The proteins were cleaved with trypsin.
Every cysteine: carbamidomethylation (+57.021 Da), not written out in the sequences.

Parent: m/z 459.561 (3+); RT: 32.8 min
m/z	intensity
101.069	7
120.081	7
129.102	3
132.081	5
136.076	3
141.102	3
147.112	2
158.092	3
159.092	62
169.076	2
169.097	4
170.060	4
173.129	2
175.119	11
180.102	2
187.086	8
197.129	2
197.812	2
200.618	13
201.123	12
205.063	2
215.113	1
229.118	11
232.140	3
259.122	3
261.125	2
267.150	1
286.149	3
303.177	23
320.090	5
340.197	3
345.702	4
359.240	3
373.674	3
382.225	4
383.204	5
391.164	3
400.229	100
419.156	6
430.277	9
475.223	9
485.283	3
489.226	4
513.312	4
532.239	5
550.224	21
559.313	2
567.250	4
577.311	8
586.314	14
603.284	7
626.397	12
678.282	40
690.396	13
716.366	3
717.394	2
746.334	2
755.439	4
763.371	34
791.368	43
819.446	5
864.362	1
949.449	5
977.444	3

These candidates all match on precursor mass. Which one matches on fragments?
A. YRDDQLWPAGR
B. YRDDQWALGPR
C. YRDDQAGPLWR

Choice A, YRDDQLWPAGR. Totals of matched b and y ions: 11 for A, 5 for B and 3 for C.

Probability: 0.99
Annotation: 175.119 -> y1 +R; 232.140 -> y2 +G; 303.177 -> y3 +A; 400.229 -> y4 +P; 200.618 -> y4^2; 586.314 -> y5 +W; 550.224 -> b4; 678.282 -> b5 +Q; 791.368 -> b6 +L; 977.444 -> b7 +W; 489.226 -> b7^2; 158.092 -> y1-NH3; 215.113 -> y2-NH3; 286.149 -> y3-NH3; 383.204 -> y4-NH3; 763.371 -> a6; 949.449 -> a7; 141.102 -> int PA-CO; 169.097 -> int PA; 101.069 -> immonium Q; 136.076 -> immonium Y; 159.092 -> immonium W
Looks chimeric with: VELM[Oxidation]AALR (2+, m/z 459.76): 229.118 -> b2; 359.240 -> y3; 430.277 -> y4; 577.311 -> y5; 690.396 -> y6